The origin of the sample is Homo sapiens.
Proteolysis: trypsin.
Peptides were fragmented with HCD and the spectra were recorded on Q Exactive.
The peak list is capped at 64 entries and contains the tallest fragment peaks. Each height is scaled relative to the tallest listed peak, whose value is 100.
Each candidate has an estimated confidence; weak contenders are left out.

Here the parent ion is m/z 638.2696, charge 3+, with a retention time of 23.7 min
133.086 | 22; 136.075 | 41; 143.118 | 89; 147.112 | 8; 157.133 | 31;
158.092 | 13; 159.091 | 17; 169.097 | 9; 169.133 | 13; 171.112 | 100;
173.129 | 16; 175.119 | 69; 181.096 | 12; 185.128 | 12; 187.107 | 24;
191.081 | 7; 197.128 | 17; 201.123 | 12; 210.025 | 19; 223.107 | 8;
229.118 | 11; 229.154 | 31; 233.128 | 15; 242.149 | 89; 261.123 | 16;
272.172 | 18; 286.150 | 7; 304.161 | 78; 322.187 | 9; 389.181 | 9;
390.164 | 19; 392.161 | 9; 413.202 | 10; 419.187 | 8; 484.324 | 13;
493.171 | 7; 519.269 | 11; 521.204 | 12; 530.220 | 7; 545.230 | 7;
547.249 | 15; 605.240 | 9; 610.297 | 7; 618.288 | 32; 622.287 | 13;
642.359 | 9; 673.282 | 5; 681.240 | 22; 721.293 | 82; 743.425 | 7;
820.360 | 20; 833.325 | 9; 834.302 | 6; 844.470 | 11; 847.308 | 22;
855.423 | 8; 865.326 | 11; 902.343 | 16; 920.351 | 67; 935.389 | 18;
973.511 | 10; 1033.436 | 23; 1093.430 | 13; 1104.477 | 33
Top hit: MPYECGPSLDVCAQDER
Chance of being right: 0.99
Not ruled out: -
Molecular formula: C78H121N21O29S3 | Calculated mass: 1911.7801 Da | Error: +3.6 ppm | Explained intensity: 37% | Bond coverage: 12 of 16 | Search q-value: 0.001 | Protein match: Complement component C7 (C7, P10643) | Organism: Homo sapiens | Residues whose order the peaks leave open: M1-Y3, C5-G6, P7-S8
Identified fragments: 721.293 y6 | 304.161 y2 | 175.119 y1 | 136.075 imm. Y | 618.288 y5 | 681.240 b6 | 847.308 b8-18 | 820.360 y7 | 390.164 internal PYE | 935.389 y8 | 547.249 y4 | 158.092 y1-17 | 1093.430 b10 | 521.204 b4 | 865.326 b8 | 413.202 internal PSLD | 392.161 b3 | 419.187 y3 | 530.220 y4-17 | 286.150 y2-18 | 493.171 internal PYEC